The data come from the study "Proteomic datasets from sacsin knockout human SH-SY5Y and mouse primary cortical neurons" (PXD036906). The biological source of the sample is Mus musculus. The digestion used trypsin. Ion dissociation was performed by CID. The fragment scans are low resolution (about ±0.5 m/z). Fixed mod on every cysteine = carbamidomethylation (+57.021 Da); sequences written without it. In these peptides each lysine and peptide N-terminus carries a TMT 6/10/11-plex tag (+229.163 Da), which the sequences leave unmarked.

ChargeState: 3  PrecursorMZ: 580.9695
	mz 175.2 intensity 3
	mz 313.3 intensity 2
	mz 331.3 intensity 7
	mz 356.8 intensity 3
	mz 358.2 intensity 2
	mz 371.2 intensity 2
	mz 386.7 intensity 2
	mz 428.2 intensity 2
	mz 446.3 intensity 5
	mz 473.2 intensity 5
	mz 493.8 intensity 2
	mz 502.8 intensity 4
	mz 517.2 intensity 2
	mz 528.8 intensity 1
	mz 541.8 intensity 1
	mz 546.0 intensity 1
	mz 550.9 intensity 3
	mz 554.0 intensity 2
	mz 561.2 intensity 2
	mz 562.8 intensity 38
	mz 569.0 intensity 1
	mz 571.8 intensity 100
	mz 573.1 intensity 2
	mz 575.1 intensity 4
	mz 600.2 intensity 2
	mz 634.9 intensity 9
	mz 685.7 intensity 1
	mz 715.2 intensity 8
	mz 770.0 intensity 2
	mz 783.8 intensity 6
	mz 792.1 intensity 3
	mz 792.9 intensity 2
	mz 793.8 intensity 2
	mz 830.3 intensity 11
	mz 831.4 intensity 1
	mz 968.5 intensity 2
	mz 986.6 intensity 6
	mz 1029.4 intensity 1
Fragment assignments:
175.2 → y_1+
356.8 → y_6++
634.9 → y_12++
473.2 → b_3+
715.2 → b_5+
783.8 → b_14++
575.1 → precursor-H2O+++
Best match: GADNQGAGEQGRPVR (confidence 85%) or something unlisted (confidence 15%)
Formula: C67[13C]4H118N25[15N]O25
Theoretical neutral mass: 1739.8866 Da
Precursor mass error: +0.0 ppm
Bond coverage: 4 of 14
Source protein: Y-box-binding protein 1 (Ybx1, P62960)
Position in protein: 218-232
Precursor neutral mass: 1739.887 Da
Residues whose order the peaks leave open: G1-D3, N4-Q5, G6-E9, Q10-V14